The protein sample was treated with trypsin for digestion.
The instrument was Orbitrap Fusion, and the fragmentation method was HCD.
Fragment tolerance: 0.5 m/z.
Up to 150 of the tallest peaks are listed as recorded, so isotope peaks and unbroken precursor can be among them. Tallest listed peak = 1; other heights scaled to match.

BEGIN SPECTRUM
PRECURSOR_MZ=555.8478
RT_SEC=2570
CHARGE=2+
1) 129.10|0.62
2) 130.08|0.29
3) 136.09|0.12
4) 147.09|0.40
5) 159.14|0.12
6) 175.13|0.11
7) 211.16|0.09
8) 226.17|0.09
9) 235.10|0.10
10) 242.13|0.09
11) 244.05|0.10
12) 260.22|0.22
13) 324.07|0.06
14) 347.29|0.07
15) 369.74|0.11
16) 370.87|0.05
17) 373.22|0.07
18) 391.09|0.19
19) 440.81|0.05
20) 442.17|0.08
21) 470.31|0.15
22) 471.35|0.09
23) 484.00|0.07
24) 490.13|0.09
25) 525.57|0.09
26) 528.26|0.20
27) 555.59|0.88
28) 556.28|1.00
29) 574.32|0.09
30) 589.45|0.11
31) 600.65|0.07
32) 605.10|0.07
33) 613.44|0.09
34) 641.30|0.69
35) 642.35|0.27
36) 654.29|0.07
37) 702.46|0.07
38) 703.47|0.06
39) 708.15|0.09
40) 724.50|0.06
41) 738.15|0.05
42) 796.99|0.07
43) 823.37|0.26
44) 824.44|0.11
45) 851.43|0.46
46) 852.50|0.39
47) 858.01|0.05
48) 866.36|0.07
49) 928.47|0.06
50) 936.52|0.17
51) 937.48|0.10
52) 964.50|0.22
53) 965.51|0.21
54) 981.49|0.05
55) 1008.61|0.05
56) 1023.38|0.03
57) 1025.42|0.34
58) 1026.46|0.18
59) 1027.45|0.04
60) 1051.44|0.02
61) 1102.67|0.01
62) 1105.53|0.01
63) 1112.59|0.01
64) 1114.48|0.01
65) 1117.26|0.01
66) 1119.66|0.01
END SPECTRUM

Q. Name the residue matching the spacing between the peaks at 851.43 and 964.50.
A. The gap comes to 113.07. The residue that fits is leucine or isoleucine (L/I), residue mass 113.08.

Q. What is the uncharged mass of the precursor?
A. A neutral mass of 1109.681 Da follows from (m/z − 1.00728) × 2.

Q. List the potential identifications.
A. RLEEIPLLK
Match confidence: very strong, 98%
Close rivals: none close

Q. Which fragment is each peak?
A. 147.09 is y_1 +K, 260.22 is y_2 +L, 373.22 is y_3 +L, 470.31 is y_4 +P, 528.26 is b_4, 641.30 is b_5 +I, 369.74 is b_6++ +P, 851.43 is b_7 +L, 964.50 is b_8 +L, 129.10 is a_1, 242.13 is y_2-H2O or a_2, 936.52 is y_8-H2O or a_8, 642.35 is b_5 M+1

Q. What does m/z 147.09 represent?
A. At m/z 147.09: y_1, corresponding to the last residue (K), charge 1+.

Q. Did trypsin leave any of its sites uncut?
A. 1 missed: after R1.

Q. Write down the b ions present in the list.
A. b4, b5, b6, b7 and b8.